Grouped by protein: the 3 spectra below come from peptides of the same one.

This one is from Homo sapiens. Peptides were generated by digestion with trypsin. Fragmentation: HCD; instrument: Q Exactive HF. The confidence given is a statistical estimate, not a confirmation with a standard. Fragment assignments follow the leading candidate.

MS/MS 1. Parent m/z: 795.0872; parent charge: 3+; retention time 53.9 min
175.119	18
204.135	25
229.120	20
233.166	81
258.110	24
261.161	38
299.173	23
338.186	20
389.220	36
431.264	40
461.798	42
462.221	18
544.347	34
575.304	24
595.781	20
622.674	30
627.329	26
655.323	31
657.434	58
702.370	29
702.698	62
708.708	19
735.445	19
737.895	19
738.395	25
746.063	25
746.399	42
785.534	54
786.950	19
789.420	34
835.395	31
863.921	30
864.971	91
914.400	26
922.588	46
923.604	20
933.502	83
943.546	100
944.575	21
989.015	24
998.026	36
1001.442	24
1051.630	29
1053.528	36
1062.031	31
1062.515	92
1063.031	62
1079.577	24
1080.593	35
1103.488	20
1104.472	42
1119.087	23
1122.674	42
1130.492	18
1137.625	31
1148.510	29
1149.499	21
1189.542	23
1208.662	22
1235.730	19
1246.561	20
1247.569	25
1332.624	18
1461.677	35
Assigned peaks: 431.264: y4, 544.347: y5, 657.434: y6, 785.534: y7, 922.588: y8, 461.798: y8²⁺, 1051.630: y9, 1122.674: y10, 864.971: y16²⁺, 933.502: y17²⁺, 998.026: y18²⁺, 746.063: y20³⁺, 261.161: b2, 389.220: b3, 655.323: b5, 914.400: b8, 1001.442: b9, 1148.510: b10, 1332.624: b12, 1461.677: b13, 863.921: b15²⁺, 1062.515: b19²⁺, 1119.087: b20²⁺, 989.015: y18-H2O²⁺, 1130.492: b10-H2O, 1053.528: b19-H2O²⁺, 233.166: a2, 627.329: a5, 789.420: precursor-NH3³⁺, 258.110: int. QE, 746.399: y20³⁺ iso1
Plausible peptides:
1) FLQEHGSDSFLAEHKLLGNIK: 99%

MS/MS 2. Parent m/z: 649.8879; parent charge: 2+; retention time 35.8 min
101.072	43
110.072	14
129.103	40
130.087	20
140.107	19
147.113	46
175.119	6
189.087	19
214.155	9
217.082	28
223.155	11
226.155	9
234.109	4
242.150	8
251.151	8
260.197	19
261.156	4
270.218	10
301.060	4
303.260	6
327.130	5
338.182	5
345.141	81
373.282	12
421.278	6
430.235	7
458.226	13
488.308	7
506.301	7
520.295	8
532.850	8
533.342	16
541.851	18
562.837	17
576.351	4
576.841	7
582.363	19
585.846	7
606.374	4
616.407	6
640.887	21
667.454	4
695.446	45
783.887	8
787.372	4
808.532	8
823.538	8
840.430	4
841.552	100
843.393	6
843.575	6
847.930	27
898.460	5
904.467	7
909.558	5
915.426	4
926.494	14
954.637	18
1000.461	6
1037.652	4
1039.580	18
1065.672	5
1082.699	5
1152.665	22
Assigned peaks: 147.113: y1, 260.197: y2, 373.282: y3, 488.308: y4, 616.407: y5, 841.552: y7, 421.278: y7²⁺, 954.637: y8, 1082.699: y9, 541.851: y9²⁺, 606.374: y10²⁺, 217.082: b2, 345.141: b3, 458.226: b4, 926.494: b8, 1039.580: b9, 520.295: b9²⁺, 1152.665: b10, 576.841: b10²⁺, 129.103: y1-H2O, 130.087: y1-NH3, 823.538: y7-H2O, 1065.672: y9-NH3, 532.850: y9-H2O²⁺, 533.342: y9-NH3²⁺, 327.130: b3-H2O, 189.087: a2, 640.887: precursor-H2O²⁺, 214.155: int. QL-CO, 226.155: int. PK, 242.150: int. QL, 582.363: int. PKKDI, 695.446: int. PKKDII, 101.072: Q immonium
Plausible peptides:
1) SEQLPKKDIIK: 99%

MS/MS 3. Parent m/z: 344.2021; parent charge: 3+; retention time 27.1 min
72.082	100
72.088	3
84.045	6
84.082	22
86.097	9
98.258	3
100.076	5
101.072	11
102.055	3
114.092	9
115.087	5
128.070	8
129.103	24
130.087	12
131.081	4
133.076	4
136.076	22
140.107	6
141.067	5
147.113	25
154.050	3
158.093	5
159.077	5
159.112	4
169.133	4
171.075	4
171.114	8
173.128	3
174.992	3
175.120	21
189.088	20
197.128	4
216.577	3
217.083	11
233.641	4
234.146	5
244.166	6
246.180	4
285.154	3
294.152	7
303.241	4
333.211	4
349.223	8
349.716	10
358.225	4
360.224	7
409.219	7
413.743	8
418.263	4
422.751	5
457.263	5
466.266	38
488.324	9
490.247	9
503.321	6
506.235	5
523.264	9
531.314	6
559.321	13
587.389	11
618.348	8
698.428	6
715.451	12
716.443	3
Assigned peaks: 147.113: y1, 246.180: y2, 360.224: y3, 488.324: y4, 587.389: y5, 715.451: y6, 358.225: y6²⁺, 422.751: y7²⁺, 466.266: y8²⁺, 129.103: y1-H2O, 130.087: y1-NH3, 698.428: y6-NH3, 349.716: y6-NH3²⁺, 413.743: y7-H2O²⁺, 457.263: y8-H2O²⁺, 159.112: a2, 189.088: int. SE-CO, 217.083: int. SE, 72.082: V immonium, 84.045: E-H2O immonium, 84.082: K-NH3 immonium, 101.072: Q immonium, 102.055: E immonium
Plausible peptides:
1) VSEQVKNVK: 99%

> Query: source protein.
Peptidyl-prolyl cis-trans isomerase FKBP3 (FKBP3, Q00688).

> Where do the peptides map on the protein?
SEQLPKKDIIK (17-27), FLQEHGSDSFLAEHKLLGNIK (28-48), VSEQVKNVK (81-89).

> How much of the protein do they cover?
41 of 224 residues; coverage 18%.